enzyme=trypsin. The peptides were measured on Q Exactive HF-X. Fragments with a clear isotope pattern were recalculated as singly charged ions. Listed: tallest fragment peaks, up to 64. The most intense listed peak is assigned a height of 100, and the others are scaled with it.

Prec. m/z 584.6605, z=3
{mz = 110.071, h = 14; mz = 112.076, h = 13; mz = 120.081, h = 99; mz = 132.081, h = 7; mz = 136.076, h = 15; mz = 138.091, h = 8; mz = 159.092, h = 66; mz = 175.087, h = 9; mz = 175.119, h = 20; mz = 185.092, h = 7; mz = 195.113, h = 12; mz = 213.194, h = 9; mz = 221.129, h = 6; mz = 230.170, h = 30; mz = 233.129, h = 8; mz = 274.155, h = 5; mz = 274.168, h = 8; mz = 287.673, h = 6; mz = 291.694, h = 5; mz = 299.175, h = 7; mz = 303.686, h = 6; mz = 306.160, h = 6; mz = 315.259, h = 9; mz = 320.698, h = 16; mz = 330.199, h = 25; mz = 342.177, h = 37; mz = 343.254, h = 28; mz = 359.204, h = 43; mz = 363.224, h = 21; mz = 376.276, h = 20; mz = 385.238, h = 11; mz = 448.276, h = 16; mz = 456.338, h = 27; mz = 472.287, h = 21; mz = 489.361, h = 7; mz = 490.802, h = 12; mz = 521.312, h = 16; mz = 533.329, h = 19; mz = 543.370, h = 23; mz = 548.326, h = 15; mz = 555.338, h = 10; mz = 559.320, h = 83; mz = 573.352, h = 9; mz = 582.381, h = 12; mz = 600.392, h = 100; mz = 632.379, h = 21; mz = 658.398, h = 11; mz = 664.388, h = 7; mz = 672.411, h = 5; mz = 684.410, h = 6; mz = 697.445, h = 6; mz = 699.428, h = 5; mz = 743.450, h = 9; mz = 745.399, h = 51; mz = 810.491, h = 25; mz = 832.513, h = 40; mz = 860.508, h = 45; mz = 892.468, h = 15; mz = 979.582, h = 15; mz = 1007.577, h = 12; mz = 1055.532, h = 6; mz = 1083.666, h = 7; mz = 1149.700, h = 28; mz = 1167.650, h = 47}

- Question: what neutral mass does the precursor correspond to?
  Computed: 1750.960 Da. Method: (m/z − 1.00728) × 3.

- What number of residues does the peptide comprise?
  The peptide has 13 residues.

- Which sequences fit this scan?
  (tmt)-LLSGPYFWSLPSR [confident]

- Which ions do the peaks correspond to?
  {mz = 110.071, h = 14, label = n/a; mz = 112.076, h = 13, label = n/a; mz = 120.081, h = 99, label = imm(F); mz = 132.081, h = 7, label = n/a; mz = 136.076, h = 15, label = imm(Y); mz = 138.091, h = 8, label = n/a; mz = 159.092, h = 66, label = imm(W); mz = 175.087, h = 9, label = n/a; mz = 175.119, h = 20, label = y1; mz = 185.092, h = 7, label = int(PS); mz = 195.113, h = 12, label = n/a; mz = 213.194, h = 9, label = n/a; mz = 221.129, h = 6, label = n/a; mz = 230.170, h = 30, label = cleaved tag; mz = 233.129, h = 8, label = n/a; mz = 274.155, h = 5, label = n/a; mz = 274.168, h = 8, label = n/a; mz = 287.673, h = 6, label = n/a; mz = 291.694, h = 5, label = n/a; mz = 299.175, h = 7, label = n/a; mz = 303.686, h = 6, label = n/a; mz = 306.160, h = 6, label = n/a; mz = 315.259, h = 9, label = a1; mz = 320.698, h = 16, label = n/a; mz = 330.199, h = 25, label = n/a; mz = 342.177, h = 37, label = y3-NH3; mz = 343.254, h = 28, label = b1; mz = 359.204, h = 43, label = y3; mz = 363.224, h = 21, label = n/a; mz = 376.276, h = 20, label = n/a; mz = 385.238, h = 11, label = n/a; mz = 448.276, h = 16, label = n/a; mz = 456.338, h = 27, label = b2; mz = 472.287, h = 21, label = y4; mz = 489.361, h = 7, label = n/a; mz = 490.802, h = 12, label = n/a; mz = 521.312, h = 16, label = n/a; mz = 533.329, h = 19, label = n/a; mz = 543.370, h = 23, label = b3; mz = 548.326, h = 15, label = n/a; mz = 555.338, h = 10, label = n/a; mz = 559.320, h = 83, label = y5; mz = 573.352, h = 9, label = n/a; mz = 582.381, h = 12, label = b4-H2O; mz = 600.392, h = 100, label = b4; mz = 632.379, h = 21, label = n/a; mz = 658.398, h = 11, label = n/a; mz = 664.388, h = 7, label = n/a; mz = 672.411, h = 5, label = n/a; mz = 684.410, h = 6, label = n/a; mz = 697.445, h = 6, label = b5; mz = 699.428, h = 5, label = n/a; mz = 743.450, h = 9, label = n/a; mz = 745.399, h = 51, label = y6; mz = 810.491, h = 25, label = n/a; mz = 832.513, h = 40, label = a6; mz = 860.508, h = 45, label = b6; mz = 892.468, h = 15, label = y7; mz = 979.582, h = 15, label = a7; mz = 1007.577, h = 12, label = b7; mz = 1055.532, h = 6, label = y8; mz = 1083.666, h = 7, label = n/a; mz = 1149.700, h = 28, label = n/a; mz = 1167.650, h = 47, label = n/a}

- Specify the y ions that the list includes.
  y1, y3, y4, y5, y6, y7 and y8.

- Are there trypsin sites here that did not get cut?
  No.

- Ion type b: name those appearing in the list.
  b1, b2, b3, b4, b5, b6 and b7.

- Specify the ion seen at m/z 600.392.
  That's b4 at m/z 600.392, in other words the first 4 residues (LLSG), charge 1+.